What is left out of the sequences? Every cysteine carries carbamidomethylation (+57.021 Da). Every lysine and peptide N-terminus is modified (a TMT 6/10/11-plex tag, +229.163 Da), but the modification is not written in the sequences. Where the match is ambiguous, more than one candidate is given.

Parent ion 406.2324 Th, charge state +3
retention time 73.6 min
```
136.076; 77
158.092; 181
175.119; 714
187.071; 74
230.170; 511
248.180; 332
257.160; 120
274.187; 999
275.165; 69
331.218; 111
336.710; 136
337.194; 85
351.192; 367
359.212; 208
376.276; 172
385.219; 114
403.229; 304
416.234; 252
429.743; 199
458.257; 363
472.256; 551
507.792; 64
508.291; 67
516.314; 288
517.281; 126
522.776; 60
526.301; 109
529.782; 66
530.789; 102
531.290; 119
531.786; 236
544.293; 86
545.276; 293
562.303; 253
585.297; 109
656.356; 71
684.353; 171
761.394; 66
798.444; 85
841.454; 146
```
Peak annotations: 175.119 -> y1; 274.187 -> y2; 403.229 -> y3; 516.314 -> y4; 336.710 -> y5++; 429.743 -> y7++; 359.212 -> b1; 416.234 -> b2; 545.276 -> b3; 351.192 -> b4++; 472.256 -> b6++; 158.092 -> y1-NH3; 257.160 -> y2-NH3; 385.219 -> y3-H2O; 841.454 -> y7-NH3; 684.353 -> b4-NH3; 331.218 -> a1; 517.281 -> a3; 187.071 -> internal-GE; 230.170 -> intact tag
Candidate sequences: {"EGERLEVR": "99%"}
Modifications: only the fixed ones | Elemental formula: C48[13C]4H90N15[15N]O17 | Theoretical neutral mass: 1215.6774 Da | Precursor mass error: -1.7 ppm | Backbone bonds with an ion: 7 of 7 | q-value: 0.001 | Taxon: Homo sapiens | Stretches of unproven order: none

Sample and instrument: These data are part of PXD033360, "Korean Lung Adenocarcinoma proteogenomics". The biological source of the sample is Homo sapiens. Experimental condition: material: lung tissue; clinical group: never-smoker lung adenocarcinoma without EGFR or ALK alteration; extract: tryptic peptides, high-pH reversed-phase fraction, global proteome; fraction: 5. The peptides come from proteins digested with trypsin. The peptide ions were fragmented by HCD; the mass spectrometer was Q Exactive.